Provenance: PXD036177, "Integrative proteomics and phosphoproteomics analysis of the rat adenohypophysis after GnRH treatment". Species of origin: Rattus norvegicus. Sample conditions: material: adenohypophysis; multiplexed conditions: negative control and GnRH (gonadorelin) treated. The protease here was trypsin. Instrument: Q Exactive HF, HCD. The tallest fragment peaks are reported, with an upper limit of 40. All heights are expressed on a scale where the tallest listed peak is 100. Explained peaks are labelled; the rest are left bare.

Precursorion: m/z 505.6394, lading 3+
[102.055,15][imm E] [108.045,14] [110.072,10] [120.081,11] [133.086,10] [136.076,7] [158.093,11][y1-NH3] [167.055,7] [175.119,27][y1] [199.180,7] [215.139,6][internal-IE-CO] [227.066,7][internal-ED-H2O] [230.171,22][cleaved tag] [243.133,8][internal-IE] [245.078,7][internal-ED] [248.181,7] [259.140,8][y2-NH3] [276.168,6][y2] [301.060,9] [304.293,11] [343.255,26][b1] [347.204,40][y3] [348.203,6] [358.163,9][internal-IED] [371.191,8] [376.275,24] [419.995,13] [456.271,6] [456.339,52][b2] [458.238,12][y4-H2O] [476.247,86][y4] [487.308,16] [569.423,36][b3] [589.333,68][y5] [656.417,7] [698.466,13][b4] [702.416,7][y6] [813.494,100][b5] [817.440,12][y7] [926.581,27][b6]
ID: [+229.1629]-IIIEDLLEATR
Conf.: 0.99
Runners-up: none found
Modified residues: a TMT 6/10/11-plex tag on the N-terminus; Molecular formula: C65[13C]4H120N15[15N]O21; Theoretical neutral mass: 1513.8918 Da; Mass error: +3.0 ppm; Order not fixed by the main ion series: none